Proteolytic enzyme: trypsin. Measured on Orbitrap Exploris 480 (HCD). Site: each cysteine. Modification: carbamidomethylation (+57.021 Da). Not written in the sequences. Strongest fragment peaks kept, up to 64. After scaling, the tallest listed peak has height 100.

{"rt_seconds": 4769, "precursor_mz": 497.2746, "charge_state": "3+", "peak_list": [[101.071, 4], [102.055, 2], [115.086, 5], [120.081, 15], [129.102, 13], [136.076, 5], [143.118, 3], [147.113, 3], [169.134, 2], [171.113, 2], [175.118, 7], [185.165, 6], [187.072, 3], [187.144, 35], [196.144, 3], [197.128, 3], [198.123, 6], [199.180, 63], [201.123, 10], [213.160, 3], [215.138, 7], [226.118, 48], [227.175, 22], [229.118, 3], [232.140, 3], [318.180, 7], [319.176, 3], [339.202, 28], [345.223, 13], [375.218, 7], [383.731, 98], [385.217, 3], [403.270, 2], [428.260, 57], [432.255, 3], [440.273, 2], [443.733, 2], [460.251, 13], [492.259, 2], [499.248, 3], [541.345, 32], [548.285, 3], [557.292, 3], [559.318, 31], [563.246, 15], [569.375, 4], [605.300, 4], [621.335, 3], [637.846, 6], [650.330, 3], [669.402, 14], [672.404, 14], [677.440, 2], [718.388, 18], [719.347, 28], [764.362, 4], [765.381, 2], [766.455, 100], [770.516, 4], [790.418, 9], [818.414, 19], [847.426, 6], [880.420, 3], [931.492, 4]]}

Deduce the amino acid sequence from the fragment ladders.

Given a precursor m/z of 497.2746 and a charge of 3+, the neutral mass equals 1488.802 Da.

y ions in order from the C-terminus, measured from water plus a proton (19.018):
y1 175.118: +156.100 = R
y2 232.140: +57.022 = G
y3 345.223: +113.083 = L/I
y4 460.251: +115.028 = D
y5 559.318: +99.067 = V
y6 672.404: +113.086 = L/I
MH+ - last y ion: 817.41 = a stretch that the mass alone does not identify

b series, N-terminal end first, starting from the mass of a proton (1.007):
b? 385.217: +384.210 = a stretch that the mass alone does not identify
b? 548.285: +163.068 = Y
b? 605.300: +57.015 = G
b? 719.347: +114.047 = N
b? 818.414: +99.067 = V
b? 931.492: +113.078 = L/I

So far the sequence reads <gap 384.210>YGNVLVDLGR, with masses in place of the unread parts. Mass does not tell L from I, so L stands for either.

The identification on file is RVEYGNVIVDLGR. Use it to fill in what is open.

384.210 = RVE (calculated 384.212)
Whole peptide: calculated 1488.805 Da, measured 1488.802.

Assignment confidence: 99%
Ion assignments: 559.32 is y5 | 719.35 is b6 | 818.41 is b7 | 120.08 is b2-NH3++ | 672.40 is y6 | 460.25 is y4 | 345.22 is y3 | 790.42 is a7 | 175.12 is y1 | 136.08 is imm Y | 605.30 is b5 | 931.49 is b8 | 548.29 is b4 | 385.22 is b3 | 621.34 is b11-NH3++ | 232.14 is y2 | 102.06 is imm E
Another precursor seems to contribute: IIPQIPVGR, charge 2, m/z 496.82; its peaks: 227.18 is b2 | 428.26 is y4 | 541.35 is y5 | 669.40 is y6 | 766.46 is y7